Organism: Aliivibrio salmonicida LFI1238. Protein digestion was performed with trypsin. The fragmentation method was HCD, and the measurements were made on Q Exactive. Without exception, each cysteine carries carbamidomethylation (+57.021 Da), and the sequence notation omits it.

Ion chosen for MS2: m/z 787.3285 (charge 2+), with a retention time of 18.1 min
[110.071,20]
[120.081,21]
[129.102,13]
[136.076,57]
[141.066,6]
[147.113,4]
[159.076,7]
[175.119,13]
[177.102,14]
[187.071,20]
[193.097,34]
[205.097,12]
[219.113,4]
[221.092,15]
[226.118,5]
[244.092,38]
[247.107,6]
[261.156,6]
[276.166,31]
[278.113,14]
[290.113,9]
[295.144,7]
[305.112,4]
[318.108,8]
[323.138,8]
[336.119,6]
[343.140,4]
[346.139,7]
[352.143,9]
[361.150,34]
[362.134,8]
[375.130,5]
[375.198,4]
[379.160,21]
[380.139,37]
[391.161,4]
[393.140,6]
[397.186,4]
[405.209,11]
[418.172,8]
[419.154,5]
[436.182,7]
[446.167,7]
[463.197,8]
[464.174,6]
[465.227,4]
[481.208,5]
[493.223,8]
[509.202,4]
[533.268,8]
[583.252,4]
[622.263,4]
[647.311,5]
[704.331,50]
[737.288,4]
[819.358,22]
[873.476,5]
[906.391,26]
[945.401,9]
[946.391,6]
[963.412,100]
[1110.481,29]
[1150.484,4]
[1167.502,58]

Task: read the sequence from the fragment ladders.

The 2+ precursor ion, m/z 787.3285, has neutral mass 1572.642 Da.

We read the y series from the C-terminus, starting from water plus a proton (19.018):
y1 175.119: +156.101 = R
y2 276.166: +101.047 = T
y3 405.209: +129.043 = E
y4 533.268: +128.059 = Q
y5 647.311: +114.043 = N
y6 704.331: +57.020 = G
y7 819.358: +115.027 = D
y8 906.391: +87.033 = S
y9 963.412: +57.021 = G
y10 1110.481: +147.069 = F
y11 1167.502: +57.021 = G
Step from the last y ion to MH+: 406.15 = a gap, not read here

The b ions, taken from the N-terminus, build up from a proton (1.007):
b? 187.071: +186.064 = a mass that would fit W, or A + D, or E + G
b? 244.092: +57.021 = G
b? 464.174: +220.082 = a mass that would fit G + Y

From b 244.092, y 1167.502 and the neutral mass: 163.06 = Y

That gives <186.064>GYGFGSDGNQETR; these steps do not settle the rest.

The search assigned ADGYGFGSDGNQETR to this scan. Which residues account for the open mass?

186.064: AD, 186.064 by calculation
Whole peptide: calculated 1572.644 Da, measured 1572.642.

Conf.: firm
Ions assigned:
m/z 175.119: y1
m/z 276.166: y2
m/z 405.209: y3
m/z 533.268: y4
m/z 647.311: y5
m/z 704.331: y6
m/z 819.358: y7
m/z 906.391: y8
m/z 963.412: y9
m/z 1110.481: y10
m/z 1167.502: y11
m/z 187.071: b2
m/z 244.092: b3
m/z 464.174: b5
m/z 945.401: y9-H2O
m/z 946.391: y9-NH3
m/z 1150.484: y11-NH3
m/z 446.167: b5-H2O
m/z 737.288: b8-H2O
m/z 159.076: a2
m/z 436.182: a5
m/z 177.102: int. GF-CO
m/z 193.097: int. GY-CO
m/z 205.097: int. GF
m/z 221.092: int. GY
m/z 278.113: int. GYG
m/z 336.119: int. DGY
m/z 393.140: int. DGYG
m/z 120.081: immonium F
m/z 136.076: immonium Y